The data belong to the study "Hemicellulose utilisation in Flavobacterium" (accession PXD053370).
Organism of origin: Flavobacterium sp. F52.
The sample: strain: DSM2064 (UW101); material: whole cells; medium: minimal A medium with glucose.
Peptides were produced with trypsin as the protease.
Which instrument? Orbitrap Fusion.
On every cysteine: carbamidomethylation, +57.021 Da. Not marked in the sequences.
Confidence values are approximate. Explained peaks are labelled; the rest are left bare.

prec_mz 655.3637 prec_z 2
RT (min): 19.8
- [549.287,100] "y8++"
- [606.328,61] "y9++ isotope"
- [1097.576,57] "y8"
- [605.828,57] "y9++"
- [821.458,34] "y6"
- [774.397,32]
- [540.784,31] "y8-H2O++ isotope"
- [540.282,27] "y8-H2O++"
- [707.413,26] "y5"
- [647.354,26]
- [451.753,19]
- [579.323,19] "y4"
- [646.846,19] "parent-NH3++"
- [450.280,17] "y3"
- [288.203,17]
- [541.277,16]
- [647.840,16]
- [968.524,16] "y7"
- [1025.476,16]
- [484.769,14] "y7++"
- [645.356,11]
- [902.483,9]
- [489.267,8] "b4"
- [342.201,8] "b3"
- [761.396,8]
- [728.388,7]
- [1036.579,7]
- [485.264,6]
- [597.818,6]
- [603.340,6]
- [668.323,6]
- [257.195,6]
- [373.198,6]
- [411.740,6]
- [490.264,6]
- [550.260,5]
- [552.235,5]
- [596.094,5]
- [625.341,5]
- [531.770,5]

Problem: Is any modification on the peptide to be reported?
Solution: None to report.

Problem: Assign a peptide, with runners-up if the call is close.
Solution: VIEFNKEFKR (99%)

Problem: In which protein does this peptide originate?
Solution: Small ribosomal subunit protein bS1 (EJB19_13260, A0AA94JMI3, Flavobacterium columnare), residues 526 to 535; the same sequence is also encoded elsewhere (other genes: 5).

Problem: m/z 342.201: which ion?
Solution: The identity of the m/z 342.201 peak is b3: the first 3 residues (VIE), charge 1+.